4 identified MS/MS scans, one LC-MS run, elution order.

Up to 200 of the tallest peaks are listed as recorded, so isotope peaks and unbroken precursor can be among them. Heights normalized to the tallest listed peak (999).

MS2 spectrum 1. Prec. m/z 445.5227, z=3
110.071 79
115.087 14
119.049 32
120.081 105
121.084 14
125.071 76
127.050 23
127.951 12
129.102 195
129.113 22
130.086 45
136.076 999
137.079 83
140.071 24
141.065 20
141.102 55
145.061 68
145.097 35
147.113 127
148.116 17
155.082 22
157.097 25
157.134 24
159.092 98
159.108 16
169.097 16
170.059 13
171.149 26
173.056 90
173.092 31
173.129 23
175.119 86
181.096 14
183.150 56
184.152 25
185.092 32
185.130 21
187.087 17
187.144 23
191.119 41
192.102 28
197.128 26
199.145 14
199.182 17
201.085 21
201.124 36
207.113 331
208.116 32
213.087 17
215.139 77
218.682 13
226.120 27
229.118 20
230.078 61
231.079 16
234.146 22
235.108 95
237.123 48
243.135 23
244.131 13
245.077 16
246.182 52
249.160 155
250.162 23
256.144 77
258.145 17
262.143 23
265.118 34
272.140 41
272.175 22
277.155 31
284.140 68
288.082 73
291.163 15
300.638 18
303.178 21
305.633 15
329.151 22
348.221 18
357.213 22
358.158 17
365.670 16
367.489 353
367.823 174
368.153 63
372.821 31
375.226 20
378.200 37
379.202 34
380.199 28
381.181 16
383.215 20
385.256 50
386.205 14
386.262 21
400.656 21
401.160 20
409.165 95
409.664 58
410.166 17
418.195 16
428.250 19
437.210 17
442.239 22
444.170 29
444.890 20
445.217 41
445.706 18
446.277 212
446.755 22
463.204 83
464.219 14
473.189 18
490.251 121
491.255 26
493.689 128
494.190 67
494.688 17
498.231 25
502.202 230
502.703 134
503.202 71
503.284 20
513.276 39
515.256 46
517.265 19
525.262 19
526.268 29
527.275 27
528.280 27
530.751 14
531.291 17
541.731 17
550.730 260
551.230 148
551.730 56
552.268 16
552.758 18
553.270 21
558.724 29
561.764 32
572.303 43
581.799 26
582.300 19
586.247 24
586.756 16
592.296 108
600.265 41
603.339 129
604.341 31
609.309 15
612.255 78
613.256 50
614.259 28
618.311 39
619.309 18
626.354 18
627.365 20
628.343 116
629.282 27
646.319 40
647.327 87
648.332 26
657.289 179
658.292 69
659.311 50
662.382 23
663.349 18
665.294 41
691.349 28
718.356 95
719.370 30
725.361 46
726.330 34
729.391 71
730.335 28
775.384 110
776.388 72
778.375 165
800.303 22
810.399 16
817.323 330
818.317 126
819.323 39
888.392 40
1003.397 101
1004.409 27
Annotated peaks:
175.119 → y1 +R
303.178 → y2 +Q
463.204 → y3 +C(+57.02)
600.265 → y4 +H
300.638 → y4²⁺
657.289 → y5 +G
329.151 → y5²⁺
817.323 → y6 +C(+57.02)
409.165 → y6²⁺
1003.397 → y7 +W
502.202 → y7²⁺
550.730 → y8²⁺ +P
367.489 → y8³⁺
586.247 → y9²⁺ +A
235.108 → b2 +YA
800.303 → y6-NH3
400.656 → y6-NH3²⁺
493.689 → y7-NH3²⁺
207.113 → a2
141.102 → int(AP-CO)
169.097 → int(AP)
256.144 → int(PW-CO)
284.140 → int(PW)
444.170 → int(PWC(+57.02))
110.071 → imm. H
129.113 → imm. R
136.076 → imm. Y
159.092 → imm. W
137.079 → imm. Y 13C
208.116 → a2 13C
367.823 → y8³⁺ 13C
401.160 → y6-NH3²⁺ 13C
409.664 → y6²⁺ 13C
410.166 → y6²⁺ 13C2
494.190 → y7-NH3²⁺ 13C
494.688 → y7-NH3²⁺ 13C2
502.703 → y7²⁺ 13C
503.202 → y7²⁺ 13C2
551.230 → y8²⁺ 13C
551.730 → y8²⁺ 13C2
658.292 → y5 13C
1004.409 → y7 13C
Candidates, best first: {"YAPWC(+57.02)GHC(+57.02)QR": 0.99}
Intensity explained: 46%
Bond coverage: 9 of 9
Protein: Protein disulfide-isomerase A6 (Pdia6, Q922R8)
Taxon: Mus musculus
Termini: one end was not made by the enzyme
Residues whose order the peaks leave open: none

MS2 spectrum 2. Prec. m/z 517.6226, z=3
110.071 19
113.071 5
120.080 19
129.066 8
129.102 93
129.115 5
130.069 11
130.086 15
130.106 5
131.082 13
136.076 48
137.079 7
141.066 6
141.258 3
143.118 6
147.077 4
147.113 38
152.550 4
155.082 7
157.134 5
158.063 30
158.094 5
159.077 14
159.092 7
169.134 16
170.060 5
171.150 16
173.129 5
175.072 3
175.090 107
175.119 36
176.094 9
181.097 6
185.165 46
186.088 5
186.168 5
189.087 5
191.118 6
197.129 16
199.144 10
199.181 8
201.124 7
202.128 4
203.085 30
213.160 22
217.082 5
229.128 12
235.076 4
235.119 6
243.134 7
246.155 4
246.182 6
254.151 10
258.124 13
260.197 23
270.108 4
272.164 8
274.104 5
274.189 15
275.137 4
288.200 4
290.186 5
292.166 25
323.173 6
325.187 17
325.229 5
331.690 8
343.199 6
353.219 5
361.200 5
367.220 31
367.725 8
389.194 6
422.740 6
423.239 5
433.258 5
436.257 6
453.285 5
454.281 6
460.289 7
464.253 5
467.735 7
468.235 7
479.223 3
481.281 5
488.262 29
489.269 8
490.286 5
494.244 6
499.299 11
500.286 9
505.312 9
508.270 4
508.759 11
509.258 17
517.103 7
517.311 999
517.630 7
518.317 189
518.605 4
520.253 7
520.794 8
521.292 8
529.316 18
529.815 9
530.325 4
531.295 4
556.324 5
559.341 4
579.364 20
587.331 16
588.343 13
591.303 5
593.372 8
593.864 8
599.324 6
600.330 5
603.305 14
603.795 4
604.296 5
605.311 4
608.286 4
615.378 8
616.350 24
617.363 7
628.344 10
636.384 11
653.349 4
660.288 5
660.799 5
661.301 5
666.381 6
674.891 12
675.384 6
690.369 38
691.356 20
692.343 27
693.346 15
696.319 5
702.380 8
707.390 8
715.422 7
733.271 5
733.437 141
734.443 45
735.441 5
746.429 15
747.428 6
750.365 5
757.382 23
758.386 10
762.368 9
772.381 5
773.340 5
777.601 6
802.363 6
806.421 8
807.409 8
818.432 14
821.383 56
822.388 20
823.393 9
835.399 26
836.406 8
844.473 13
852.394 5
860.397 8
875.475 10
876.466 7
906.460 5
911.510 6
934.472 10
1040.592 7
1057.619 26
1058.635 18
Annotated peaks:
147.113 → y1 +K
246.182 → y2 +V
173.129 → y3²⁺ +V
579.364 → y5 +PH
290.186 → y5²⁺
636.384 → y6 +G
733.437 → y7 +P
367.220 → y7²⁺
1057.619 → y10 +PVQ
529.316 → y10²⁺
674.891 → y12²⁺ +YK
203.085 → b2 +CV
494.244 → b4 +YK
591.303 → b5 +P
690.369 → b6 +V
818.432 → b7 +Q
653.349 → b12²⁺
129.102 → y1-H2O
130.086 → y1-NH3
844.473 → y8-NH3
422.740 → y8-NH3²⁺
1040.592 → y10-NH3
520.794 → y10-NH3²⁺
666.381 → y12-NH3²⁺
175.090 → a2
325.187 → int(PVQ)
389.194 → int(PGPH)
433.258 → int(PHVV)
453.285 → int(KPVQ)
488.262 → int(PGPHV)
587.331 → int(PGPHVV)
110.071 → imm. H
136.076 → imm. Y
137.079 → imm. Y 13C
176.094 → a2 13C
423.239 → y8-NH3²⁺ 13C
489.269 → int(PGPHV) 13C
521.292 → y10-NH3²⁺ 13C
529.815 → y10²⁺ 13C
734.443 → y7 13C
735.441 → y7 13C2
Candidates, best first: {"CVYKPVQPGPHVVK": 0.99}
Intensity explained: 27%
Bond coverage: 10 of 13
Protein: Filamin-B (Flnb, Q80X90)
Taxon: Mus musculus
Residues whose order the peaks leave open: C1-V2, Y3-K4, P10-H11

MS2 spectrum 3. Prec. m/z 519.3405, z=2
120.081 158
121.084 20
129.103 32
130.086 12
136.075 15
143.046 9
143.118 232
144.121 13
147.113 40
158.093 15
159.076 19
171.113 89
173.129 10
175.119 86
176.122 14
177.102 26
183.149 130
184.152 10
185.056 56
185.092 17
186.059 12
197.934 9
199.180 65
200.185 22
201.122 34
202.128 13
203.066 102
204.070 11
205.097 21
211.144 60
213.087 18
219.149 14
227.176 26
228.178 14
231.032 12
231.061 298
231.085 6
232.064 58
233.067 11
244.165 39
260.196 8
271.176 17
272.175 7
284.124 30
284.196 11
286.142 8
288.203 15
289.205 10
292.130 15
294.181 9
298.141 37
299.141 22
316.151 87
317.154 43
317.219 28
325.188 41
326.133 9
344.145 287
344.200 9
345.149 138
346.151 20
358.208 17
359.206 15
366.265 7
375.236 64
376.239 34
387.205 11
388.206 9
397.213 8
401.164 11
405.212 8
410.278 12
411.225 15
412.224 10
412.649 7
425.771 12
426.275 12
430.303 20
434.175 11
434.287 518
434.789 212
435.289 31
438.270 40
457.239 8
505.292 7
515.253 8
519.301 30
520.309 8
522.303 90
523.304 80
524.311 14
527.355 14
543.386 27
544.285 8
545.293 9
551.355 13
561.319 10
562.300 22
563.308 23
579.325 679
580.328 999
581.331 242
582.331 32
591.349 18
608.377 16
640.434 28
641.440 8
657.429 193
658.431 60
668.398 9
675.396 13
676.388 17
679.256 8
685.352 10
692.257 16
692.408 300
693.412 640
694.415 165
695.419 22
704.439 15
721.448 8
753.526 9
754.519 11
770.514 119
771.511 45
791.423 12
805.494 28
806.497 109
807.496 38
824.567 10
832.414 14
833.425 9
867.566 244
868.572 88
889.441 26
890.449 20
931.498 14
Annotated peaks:
147.113 → y1 +K
260.196 → y2 +L
317.219 → y3 +G
430.303 → y4 +I
543.386 → y5 +L
657.429 → y6 +N
770.514 → y7 +L
867.566 → y8 +P
434.287 → y8²⁺
171.113 → b2 +AV
608.377 → b6
129.103 → y1-H2O
130.086 → y1-NH3
425.771 → y8-NH3²⁺
591.349 → b6-NH3
704.439 → b7-NH3
143.118 → a2
284.196 → int(LIG)
325.188 → int(PLN)
438.270 → int(PLNL)
551.355 → int(PLNLI)
144.121 → a2 13C
426.275 → y8-NH3²⁺ 13C
434.789 → y8²⁺ 13C
435.289 → y8²⁺ 13C2
658.431 → y6 13C
771.511 → y7 13C
868.572 → y8 13C
Candidates, best first: {"AVPLNLIGLK": 0.99}
Intensity explained: 26%
Bond coverage: 8 of 9
Protein: Phosphoserine aminotransferase (Psat1, Q99K85)
Taxon: Mus musculus
Termini: one end was not made by the enzyme
Residues whose order the peaks leave open: A1-V2

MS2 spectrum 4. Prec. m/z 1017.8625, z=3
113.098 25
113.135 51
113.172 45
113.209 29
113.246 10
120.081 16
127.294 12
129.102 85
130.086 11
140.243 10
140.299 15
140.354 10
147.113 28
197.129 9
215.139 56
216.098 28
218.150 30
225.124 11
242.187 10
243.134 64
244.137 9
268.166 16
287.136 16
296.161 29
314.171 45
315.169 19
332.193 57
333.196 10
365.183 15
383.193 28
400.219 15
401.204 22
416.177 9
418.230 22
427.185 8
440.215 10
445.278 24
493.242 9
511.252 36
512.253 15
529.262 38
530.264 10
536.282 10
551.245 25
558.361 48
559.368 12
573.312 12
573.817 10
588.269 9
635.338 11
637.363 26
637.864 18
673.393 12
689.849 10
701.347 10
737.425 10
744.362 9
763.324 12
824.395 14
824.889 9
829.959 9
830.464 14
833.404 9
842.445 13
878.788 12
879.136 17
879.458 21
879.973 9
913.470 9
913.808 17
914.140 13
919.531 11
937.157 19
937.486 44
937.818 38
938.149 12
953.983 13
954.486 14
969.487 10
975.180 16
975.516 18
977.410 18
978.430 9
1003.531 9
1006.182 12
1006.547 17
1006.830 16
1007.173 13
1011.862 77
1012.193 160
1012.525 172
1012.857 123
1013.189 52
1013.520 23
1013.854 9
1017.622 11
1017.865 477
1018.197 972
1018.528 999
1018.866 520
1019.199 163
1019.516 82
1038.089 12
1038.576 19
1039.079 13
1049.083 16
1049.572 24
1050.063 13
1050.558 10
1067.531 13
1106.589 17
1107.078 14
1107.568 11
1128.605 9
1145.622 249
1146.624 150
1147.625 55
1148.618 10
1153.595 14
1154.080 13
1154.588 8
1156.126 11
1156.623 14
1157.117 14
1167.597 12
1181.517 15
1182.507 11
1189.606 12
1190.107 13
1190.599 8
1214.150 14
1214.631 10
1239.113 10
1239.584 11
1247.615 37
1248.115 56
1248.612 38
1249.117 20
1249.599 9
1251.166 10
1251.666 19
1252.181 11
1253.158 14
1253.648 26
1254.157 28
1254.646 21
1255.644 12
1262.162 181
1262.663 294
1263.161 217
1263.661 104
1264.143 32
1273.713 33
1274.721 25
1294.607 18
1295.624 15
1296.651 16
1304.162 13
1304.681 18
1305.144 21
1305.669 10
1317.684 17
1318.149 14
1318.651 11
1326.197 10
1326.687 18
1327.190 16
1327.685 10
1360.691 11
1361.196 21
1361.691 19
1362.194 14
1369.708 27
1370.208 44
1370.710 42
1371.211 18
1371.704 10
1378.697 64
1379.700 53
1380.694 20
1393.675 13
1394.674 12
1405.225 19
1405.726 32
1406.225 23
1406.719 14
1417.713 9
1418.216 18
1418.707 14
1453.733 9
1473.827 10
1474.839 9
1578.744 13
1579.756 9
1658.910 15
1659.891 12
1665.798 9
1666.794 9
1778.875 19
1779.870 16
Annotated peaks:
147.113 → y1 +K
218.150 → y2 +A
332.193 → y3 +N
445.278 → y4 +I
558.361 → y5 +I
673.393 → y6 +D
919.531 → y8 +FV
1145.622 → y10 +PE
573.312 → y10²⁺
1273.713 → y11 +K
637.363 → y11²⁺
1473.827 → y13 +SL
737.425 → y13²⁺
1658.910 → y16 +GGA
829.959 → y16²⁺
1038.089 → y20²⁺
1106.589 → y21²⁺ +D(+21.98)
1156.126 → y22²⁺ +V
1262.162 → y24²⁺ +PD
1326.197 → y25²⁺ +Q
1369.708 → y26²⁺ +S
913.470 → y26³⁺
1405.225 → y27²⁺ +A
937.157 → y27³⁺
243.134 → b2 +EL
314.171 → b3 +A
401.204 → b4 +S
529.262 → b5 +Q
977.410 → b9
1181.517 → b11 +GF
1294.607 → b12 +L
1393.675 → b13 +V
1578.744 → b16 +GGA
1665.798 → b17 +S
1778.875 → b18 +L
953.983 → b19²⁺ +K
1247.615 → b24²⁺
1304.162 → b25²⁺ +I
1360.691 → b26²⁺ +I
1417.713 → b27²⁺ +N
129.102 → y1-H2O
130.086 → y1-NH3
315.169 → y3-NH3
1128.605 → y10-NH3
1253.158 → y24-H2O²⁺
1253.648 → y24-NH3²⁺
1317.684 → y25-NH3²⁺
1361.196 → y26-NH3²⁺
225.124 → b2-H2O
296.161 → b3-H2O
383.193 → b4-H2O
511.252 → b5-H2O
1239.113 → b24-NH3²⁺
215.139 → a2
1011.862 → precursor-H2O³⁺
1012.193 → precursor-NH3³⁺
1017.865 → precursor³⁺
216.098 → int(SQ)
242.187 → int(LK)
287.136 → int(ASQ)
400.219 → int(LASQ)
440.215 → int(QPDV)
588.269 → int(PEFVD)
701.347 → int(PEFVDI)
120.081 → imm. F
244.137 → b2 13C
333.196 → y3 13C
512.253 → b5-H2O 13C
530.264 → b5 13C
559.368 → y5 13C
573.817 → y10²⁺ 13C
637.864 → y11²⁺ 13C
830.464 → y16²⁺ 13C
913.808 → y26³⁺ 13C
914.140 → y26³⁺ 13C2
937.486 → y27³⁺ 13C
937.818 → y27³⁺ 13C2
938.149 → y27³⁺ 13C3
954.486 → b19²⁺ 13C
1012.525 → precursor-NH3³⁺ 13C
1012.857 → precursor-NH3³⁺ 13C2
1013.189 → precursor-NH3³⁺ 13C3
1018.197 → precursor³⁺ 13C
1018.528 → precursor³⁺ 13C2
1018.866 → precursor³⁺ 13C3
1146.624 → y10 13C
1147.625 → y10 13C2
1156.623 → y22²⁺ 13C
1157.117 → y22²⁺ 13C2
1248.115 → b24²⁺ 13C
1248.612 → b24²⁺ 13C2
1249.117 → b24²⁺ 13C3
1254.157 → y24-NH3²⁺ 13C
1262.663 → y24²⁺ 13C
1263.161 → y24²⁺ 13C2
1263.661 → y24²⁺ 13C3
1274.721 → y11 13C
1361.691 → y26-NH3²⁺ 13C
1362.194 → y26-NH3²⁺ 13C2
1370.208 → y26²⁺ 13C
1370.710 → y26²⁺ 13C2
1371.211 → y26²⁺ 13C3
1394.674 → b13 13C
1405.726 → y27²⁺ 13C
1406.225 → y27²⁺ 13C2
1406.719 → y27²⁺ 13C3
1418.216 → b27²⁺ 13C
1418.707 → b27²⁺ 13C2
1474.839 → y13 13C
1579.756 → b16 13C
1666.794 → b17 13C
1779.870 → b18 13C
Candidates, best first: {"ELASQPDVDGFLVGGASLKPEFVDIINAK plus a sodium ion in place of a proton (+21.982 Da), site not determined": 0.90}
Protein: Triosephosphate isomerase (Tpi1, P17751)
Taxon: Mus musculus

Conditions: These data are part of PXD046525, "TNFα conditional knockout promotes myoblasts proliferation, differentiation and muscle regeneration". Sample: Mus musculus. Recorded for this sample: material: primary myoblasts; genotype: floxed control (Tnf flox); time: 2 days differentiation; extract: cytoplasmic protein fraction. The enzyme used for digestion was trypsin. Setup: Orbitrap Exploris 480, HCD.